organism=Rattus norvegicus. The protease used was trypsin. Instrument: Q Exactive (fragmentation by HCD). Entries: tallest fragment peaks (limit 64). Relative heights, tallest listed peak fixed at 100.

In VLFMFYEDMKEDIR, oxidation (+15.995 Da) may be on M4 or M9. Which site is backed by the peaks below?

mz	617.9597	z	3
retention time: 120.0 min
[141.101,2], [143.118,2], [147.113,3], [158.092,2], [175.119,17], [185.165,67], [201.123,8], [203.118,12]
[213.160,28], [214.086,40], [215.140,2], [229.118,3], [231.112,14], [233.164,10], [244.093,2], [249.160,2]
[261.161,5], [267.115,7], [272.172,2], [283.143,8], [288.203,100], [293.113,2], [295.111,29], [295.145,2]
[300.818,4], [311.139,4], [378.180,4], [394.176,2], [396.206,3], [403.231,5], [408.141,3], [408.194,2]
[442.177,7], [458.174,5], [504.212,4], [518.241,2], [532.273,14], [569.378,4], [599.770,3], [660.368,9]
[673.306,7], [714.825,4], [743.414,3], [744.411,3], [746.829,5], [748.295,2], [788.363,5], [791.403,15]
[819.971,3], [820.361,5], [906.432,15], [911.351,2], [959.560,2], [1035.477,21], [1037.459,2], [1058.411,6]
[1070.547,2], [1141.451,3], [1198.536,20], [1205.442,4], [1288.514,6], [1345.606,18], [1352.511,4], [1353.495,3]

Modification at M4 explains y8 at 1035.477, y9 at 1198.536 and y10 at 1345.606; modification at M9 does not. Answer: M4 (VLFM[+15.9949]FYEDMKEDIR).

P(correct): 0.99
Interpreted peaks: [(288.203, "y2"), (185.165, "a2"), (295.111, "internal FM[+15.9949]"), (213.160, "b2"), (1035.477, "y8"), (1198.536, "y9"), (1345.606, "y10"), (175.119, "y1"), (906.432, "y7"), (791.403, "y6"), (532.273, "y4"), (233.164, "internal LF-CO"), (660.368, "y5"), (283.143, "internal FY-CO"), (201.123, "internal DI-CO"), (442.177, "internal FM[+15.9949]F"), (673.306, "y10²⁺"), (267.115, "internal FM[+15.9949]-CO"), (746.829, "y11²⁺"), (788.363, "y12-CH4SO²⁺"), (261.161, "internal LF"), (820.361, "y12²⁺"), (458.174, "internal M[+15.9949]FY"), (403.231, "y3"), (504.212, "internal EDMK"), (714.825, "y11-CH4SO²⁺"), (311.139, "internal FY"), (599.770, "y9²⁺"), (396.206, "y6²⁺"), (229.118, "internal DI"), (408.141, "internal YED"), (518.241, "y8²⁺"), (408.194, "internal LFM[+15.9949]"), (293.113, "internal YE"), (158.092, "y1-NH3")]